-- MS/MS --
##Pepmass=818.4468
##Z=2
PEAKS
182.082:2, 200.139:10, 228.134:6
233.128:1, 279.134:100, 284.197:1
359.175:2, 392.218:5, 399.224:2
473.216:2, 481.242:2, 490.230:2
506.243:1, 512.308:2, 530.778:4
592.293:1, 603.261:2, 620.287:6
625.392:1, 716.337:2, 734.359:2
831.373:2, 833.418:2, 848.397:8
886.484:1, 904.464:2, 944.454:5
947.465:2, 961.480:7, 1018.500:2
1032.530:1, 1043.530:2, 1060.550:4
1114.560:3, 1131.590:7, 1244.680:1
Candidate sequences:
1) NIMNFIDIVAIIPY (0.99)
Monoisotopic mass: 1634.8742 Da
Error: +3.0 ppm
Bond coverage: 11 of 13
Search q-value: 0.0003
Protein match: Potassium voltage-gated channel subfamily A member 1 (Kcna1, P16388)
Protein's organism: Mus musculus
Observed mass: 1634.879 Da
Specificity: one end was not made by the enzyme
Labelled peaks:
182.082 y1
200.139 a2
228.134 b2
279.134 y2
284.197 internal IVA
359.175 b3
392.218 y3
399.224 internal DIVA
473.216 b4
490.230 internal NFID
506.243 internal IMNF
592.293 a5
603.261 b5-NH3
620.287 b5
716.337 b6-NH3
831.373 b7-NH3
848.397 b7
944.454 b8-NH3
961.480 b8
1043.530 b9-NH3
1060.550 b9
1114.560 b10-NH3
1131.590 b10
1244.680 b11

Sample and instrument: organism=Mus musculus. The protease here was trypsin. Instrument used: Q Exactive.